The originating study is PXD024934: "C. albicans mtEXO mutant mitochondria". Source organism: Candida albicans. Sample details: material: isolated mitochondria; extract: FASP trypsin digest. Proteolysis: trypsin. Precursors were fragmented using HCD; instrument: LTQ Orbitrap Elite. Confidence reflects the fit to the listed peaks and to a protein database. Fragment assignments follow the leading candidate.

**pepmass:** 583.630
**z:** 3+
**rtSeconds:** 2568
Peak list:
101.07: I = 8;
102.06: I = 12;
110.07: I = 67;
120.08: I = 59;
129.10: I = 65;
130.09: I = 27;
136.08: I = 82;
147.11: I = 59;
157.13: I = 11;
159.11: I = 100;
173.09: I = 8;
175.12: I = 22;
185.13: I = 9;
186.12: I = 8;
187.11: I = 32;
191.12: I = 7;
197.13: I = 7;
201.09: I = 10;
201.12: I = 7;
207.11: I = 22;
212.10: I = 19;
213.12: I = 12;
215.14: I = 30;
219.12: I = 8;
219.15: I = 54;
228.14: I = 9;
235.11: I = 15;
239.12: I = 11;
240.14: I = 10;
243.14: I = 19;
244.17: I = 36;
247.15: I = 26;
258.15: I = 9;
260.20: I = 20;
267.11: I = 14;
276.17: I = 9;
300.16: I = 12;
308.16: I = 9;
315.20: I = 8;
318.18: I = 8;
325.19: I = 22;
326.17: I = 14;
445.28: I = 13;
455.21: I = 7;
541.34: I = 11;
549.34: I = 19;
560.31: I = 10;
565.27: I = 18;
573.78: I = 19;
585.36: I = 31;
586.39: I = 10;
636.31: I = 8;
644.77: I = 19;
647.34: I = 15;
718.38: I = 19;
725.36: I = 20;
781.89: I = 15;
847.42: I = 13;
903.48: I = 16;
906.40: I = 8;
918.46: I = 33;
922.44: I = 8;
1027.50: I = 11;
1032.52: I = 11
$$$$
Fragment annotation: 147.11 is y1 +K | 1027.50 is y8 | 725.36 is y12 2+ | 781.89 is y13 2+ +I | 187.11 is b2 +SV | 129.10 is y1-H2O | 130.09 is y1-NH3 | 258.15 is y2-H2O | 455.21 is y7-NH3 2+ | 573.78 is y9-H2O 2+ | 159.11 is a2 | 300.16 is int. IAD | 102.06 is Imm-E | 110.07 is Imm-H | 136.08 is Imm-Y
Best candidate: SVIADVHTTEYEKEK (highly likely, 90%)
Monoisotopic mass: 1747.8628 Da
Share of listed intensity explained: 40%
Cleavages seen: 4 of 14
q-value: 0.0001
Species: Candida albicans
Neutral mass: 1747.868 Da
Stretches of unproven order: S1-V2, A4-H7, T8-E14